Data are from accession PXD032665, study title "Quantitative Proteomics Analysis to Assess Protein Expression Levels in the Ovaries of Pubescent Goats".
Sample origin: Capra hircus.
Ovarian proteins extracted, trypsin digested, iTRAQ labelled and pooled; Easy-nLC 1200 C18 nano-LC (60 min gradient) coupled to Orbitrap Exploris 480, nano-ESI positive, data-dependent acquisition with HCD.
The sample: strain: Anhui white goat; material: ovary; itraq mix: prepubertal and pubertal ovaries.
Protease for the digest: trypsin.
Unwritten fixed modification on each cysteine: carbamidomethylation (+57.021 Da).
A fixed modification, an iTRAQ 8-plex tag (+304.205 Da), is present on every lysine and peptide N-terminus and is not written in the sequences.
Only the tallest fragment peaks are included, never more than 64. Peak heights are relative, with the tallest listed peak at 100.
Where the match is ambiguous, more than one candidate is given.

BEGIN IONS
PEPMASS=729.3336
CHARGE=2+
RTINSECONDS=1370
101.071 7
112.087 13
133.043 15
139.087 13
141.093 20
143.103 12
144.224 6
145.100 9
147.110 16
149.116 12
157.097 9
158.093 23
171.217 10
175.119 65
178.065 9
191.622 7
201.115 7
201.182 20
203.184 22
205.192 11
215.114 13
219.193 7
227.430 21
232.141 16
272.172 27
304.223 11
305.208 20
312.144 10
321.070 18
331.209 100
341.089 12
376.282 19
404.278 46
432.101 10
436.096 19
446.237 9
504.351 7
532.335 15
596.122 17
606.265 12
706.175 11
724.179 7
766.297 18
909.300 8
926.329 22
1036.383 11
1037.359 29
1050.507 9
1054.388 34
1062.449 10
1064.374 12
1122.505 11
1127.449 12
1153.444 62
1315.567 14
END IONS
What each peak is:
- y3, 331.209
- y1, 175.119
- b1, 404.278
- y8, 1054.388
- y8-NH3, 1037.359
- y1-NH3, 158.093
- y7, 926.329
- a1, 376.282
- internal CCD, 436.096
- internal CC, 321.070
- y6, 766.297
- internal CCCD, 596.122
- y2, 232.141
- b2, 532.335
- C(cam) immonium, 133.043
- R-NH3 immonium, 112.087
- y2-NH3, 215.114
- y5, 606.265
- b6, 1127.449
- y8-H2O, 1036.383
- y4, 446.237
- internal VG, 157.097
- y7-NH3, 909.300
- Q immonium, 101.071
ID: VQCCCDVGR
How sure: very high, 99%
Competing matches: none close
Mods: only the fixed ones; Chemical formula: C49[13C]7H96N19[15N]O19S3; Error: -0.1 ppm; Bonds covered: 8 of 8; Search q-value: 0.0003; Stretches of unproven order: none